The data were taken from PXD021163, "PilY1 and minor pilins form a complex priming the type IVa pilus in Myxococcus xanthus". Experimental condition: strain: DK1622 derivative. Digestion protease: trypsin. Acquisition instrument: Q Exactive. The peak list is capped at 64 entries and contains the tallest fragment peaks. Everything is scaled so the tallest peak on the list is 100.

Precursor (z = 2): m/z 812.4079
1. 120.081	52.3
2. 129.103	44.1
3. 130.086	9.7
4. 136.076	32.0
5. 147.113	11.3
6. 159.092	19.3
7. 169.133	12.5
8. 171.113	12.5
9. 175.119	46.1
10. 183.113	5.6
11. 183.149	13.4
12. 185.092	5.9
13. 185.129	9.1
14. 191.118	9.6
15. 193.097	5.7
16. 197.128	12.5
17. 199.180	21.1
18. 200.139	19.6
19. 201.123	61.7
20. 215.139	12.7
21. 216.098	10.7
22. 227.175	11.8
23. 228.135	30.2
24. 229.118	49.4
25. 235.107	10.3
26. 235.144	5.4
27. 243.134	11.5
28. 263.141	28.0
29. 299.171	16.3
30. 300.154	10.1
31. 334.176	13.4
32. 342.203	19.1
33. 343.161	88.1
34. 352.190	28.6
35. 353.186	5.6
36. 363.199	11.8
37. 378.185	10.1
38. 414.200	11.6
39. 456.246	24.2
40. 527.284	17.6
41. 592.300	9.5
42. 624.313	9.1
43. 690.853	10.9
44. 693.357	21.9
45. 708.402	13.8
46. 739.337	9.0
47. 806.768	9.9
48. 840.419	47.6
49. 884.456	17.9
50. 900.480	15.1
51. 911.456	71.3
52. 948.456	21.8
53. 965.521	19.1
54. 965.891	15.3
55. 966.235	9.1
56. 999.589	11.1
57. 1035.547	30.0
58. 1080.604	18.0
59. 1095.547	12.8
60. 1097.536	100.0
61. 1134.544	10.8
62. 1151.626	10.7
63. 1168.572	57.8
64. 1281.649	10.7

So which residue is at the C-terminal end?
The residue is arginine (R).

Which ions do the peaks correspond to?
[(175.12, "y1"), (363.20, "y3"), (592.30, "y5"), (693.36, "y6"), (840.42, "y7"), (911.46, "y8"), (1097.54, "y9"), (1168.57, "y10"), (1281.65, "y11"), (229.12, "b2"), (343.16, "b3"), (456.25, "b4"), (527.28, "b5"), (201.12, "a2"), (185.13, "LA internal"), (200.14, "IN-CO internal"), (216.10, "QS internal"), (228.14, "IN internal"), (299.17, "NLA internal"), (120.08, "imm F"), (159.09, "imm W")]

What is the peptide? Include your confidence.
DINLAWAFTTQSTR
Conf.: very high

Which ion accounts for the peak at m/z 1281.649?
The ion observed at m/z 1281.649 is y11. It represents the last 11 residues (LAWAFTTQSTR), charge 1+.

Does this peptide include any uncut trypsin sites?
Zero missed sites.

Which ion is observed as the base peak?
m/z: 1097.536 | Ion: y9 | Description: the last 9 residues (WAFTTQSTR), charge 1+

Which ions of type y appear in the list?
y1, y3, y5, y6, y7, y8, y9, y10 and y11.